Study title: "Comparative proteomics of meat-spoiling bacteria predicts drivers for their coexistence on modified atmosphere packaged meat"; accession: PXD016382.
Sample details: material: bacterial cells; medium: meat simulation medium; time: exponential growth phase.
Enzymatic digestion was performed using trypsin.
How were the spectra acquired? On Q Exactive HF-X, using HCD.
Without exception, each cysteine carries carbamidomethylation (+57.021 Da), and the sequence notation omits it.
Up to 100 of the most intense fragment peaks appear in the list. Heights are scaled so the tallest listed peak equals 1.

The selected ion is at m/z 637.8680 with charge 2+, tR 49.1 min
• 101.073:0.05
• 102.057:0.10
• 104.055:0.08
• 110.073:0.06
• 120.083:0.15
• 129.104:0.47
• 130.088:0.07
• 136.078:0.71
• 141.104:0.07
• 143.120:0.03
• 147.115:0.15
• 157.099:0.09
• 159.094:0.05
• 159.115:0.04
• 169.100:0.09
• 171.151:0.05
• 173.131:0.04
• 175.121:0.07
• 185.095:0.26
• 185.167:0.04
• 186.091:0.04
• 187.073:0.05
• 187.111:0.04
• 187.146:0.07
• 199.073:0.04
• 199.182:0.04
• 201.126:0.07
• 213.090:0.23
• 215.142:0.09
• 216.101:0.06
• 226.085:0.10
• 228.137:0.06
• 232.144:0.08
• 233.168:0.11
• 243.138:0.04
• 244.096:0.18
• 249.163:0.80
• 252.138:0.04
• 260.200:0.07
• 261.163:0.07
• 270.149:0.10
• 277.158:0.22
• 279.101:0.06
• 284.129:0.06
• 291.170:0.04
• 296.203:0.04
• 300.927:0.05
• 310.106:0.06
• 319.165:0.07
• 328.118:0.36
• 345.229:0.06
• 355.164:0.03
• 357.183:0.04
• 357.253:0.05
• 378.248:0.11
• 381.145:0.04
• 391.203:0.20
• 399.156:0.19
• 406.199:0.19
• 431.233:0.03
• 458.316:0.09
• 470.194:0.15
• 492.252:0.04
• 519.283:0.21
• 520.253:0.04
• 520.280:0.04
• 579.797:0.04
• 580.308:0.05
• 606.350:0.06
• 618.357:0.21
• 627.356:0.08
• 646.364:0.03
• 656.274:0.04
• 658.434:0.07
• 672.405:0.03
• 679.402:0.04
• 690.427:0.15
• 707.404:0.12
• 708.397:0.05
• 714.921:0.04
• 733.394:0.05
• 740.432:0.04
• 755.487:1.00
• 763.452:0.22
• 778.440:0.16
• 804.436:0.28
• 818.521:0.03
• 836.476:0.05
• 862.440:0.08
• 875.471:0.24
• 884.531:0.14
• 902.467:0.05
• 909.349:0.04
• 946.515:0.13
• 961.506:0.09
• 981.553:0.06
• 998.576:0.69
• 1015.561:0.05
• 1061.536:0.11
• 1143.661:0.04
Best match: YINEPSIIIGR
Match probability: 0.99
Alternatives: none
Monoisotopic mass: 1273.7030 Da
Precursor error: +14.4 ppm
Cleavages seen: 8 of 10
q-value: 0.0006
Neutral mass: 1273.721 Da
Specificity: one end was not made by the enzyme
Stretches of unproven order: Y1-I2, S6-I7
Assigned peaks: [(175.121, "y1"), (232.144, "y2"), (345.229, "y3"), (458.316, "y4"), (658.434, "y6"), (755.487, "y7"), (378.248, "y7(2+)"), (884.531, "y8"), (998.576, "y9"), (277.158, "b2"), (391.203, "b3"), (981.553, "y9-NH3"), (249.163, "a2"), (357.183, "int. INE"), (102.057, "immonium E"), (136.078, "immonium Y")]